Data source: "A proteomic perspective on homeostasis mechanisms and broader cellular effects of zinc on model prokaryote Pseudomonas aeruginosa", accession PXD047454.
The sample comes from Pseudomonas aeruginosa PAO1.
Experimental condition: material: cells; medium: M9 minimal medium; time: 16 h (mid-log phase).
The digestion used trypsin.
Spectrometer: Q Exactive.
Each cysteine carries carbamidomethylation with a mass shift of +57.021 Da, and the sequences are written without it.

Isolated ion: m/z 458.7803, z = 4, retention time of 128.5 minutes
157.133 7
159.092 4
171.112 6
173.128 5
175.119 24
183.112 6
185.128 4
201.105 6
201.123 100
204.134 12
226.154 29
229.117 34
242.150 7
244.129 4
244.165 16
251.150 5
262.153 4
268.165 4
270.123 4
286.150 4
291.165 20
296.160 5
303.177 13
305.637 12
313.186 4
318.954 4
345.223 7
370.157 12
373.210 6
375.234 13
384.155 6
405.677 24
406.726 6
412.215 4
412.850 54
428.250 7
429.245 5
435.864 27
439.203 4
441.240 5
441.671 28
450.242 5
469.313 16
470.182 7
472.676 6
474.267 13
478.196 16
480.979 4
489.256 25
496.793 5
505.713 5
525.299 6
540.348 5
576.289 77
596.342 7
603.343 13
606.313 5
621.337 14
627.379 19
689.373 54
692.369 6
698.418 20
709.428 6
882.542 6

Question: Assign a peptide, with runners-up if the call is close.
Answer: AIKDPALLQALASAPKPK (almost certain)

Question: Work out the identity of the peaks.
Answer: a2 = 157.13; b2 = 185.13; y2-H2O = 226.15; y2 = 244.17; y11^3 = 375.23; b4 = 428.25; y4 = 469.31; y10-H2O^2 = 496.79; b5 = 525.30; y5 = 540.35; b6 = 596.34; y6 = 627.38; y7 = 698.42; b7 = 709.43; y9 = 882.54
Probably co-isolated: HILHEVTSPQAFEGLR [z=4] - y1 = 175.12; b2 = 251.15; y3 = 345.22; y4 = 474.27; y5 = 621.34; y6 = 692.37